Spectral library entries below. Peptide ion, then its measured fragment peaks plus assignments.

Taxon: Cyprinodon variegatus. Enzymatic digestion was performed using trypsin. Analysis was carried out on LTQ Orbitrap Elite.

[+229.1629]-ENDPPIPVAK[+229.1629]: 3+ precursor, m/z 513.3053
110.071 = 5
136.076 = 9
169.133 = 19 [internal PV-28]
175.119 = 5
185.092 = 5
197.129 = 7 [internal PV]
230.170 = 24 [tag ion]
251.248 = 25
253.242 = 18
255.248 = 25
255.261 = 16
257.255 = 17
257.268 = 15
259.275 = 13
273.177 = 12
359.214 = 7 [b1]
376.276 = 22 [y1]
429.089 = 26
447.314 = 43 [y2]
473.256 = 15 [b2]
487.028 = 5
516.299 = 7
546.381 = 14 [y3]
588.283 = 100 [b3]
643.435 = 38 [y4]
654.859 = 8
685.333 = 31 [b4]
688.331 = 5
698.862 = 4
863.216 = 5
895.471 = 17 [b6]
981.947 = 5
1044.413 = 5
1119.721 = 7
1218.709 = 6
1241.159 = 6
1312.837 = 5
1392.906 = 6
1393.463 = 6
1398.016 = 6
ID confidence: 0.99

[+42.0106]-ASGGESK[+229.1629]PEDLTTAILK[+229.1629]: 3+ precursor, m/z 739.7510
110.071 = 16
156.077 = 60
183.076 = 11 [b2-18]
199.108 = 13
202.082 = 11 [internal SGG]
227.103 = 11
230.170 = 91 [tag ion]
240.098 = 20 [b3-18]
251.248 = 38
253.242 = 52
255.249 = 54
255.261 = 26
257.255 = 27
257.268 = 25
261.269 = 13
270.108 = 11
315.130 = 12 [b4]
330.270 = 11
342.130 = 55 [internal PED]
376.276 = 79 [y1]
427.219 = 12
427.287 = 18
429.089 = 30
473.256 = 15
489.360 = 100 [y2]
544.293 = 15
602.443 = 32 [y3]
657.377 = 26
673.480 = 39 [y4]
714.395 = 24
774.523 = 19 [y5]
786.417 = 12
875.572 = 18 [y6]
888.462 = 53 [b7]
982.540 = 11
983.495 = 21
1096.577 = 15
1212.572 = 11
1229.575 = 27 [b10]
1969.807 = 11
ID confidence: 0.99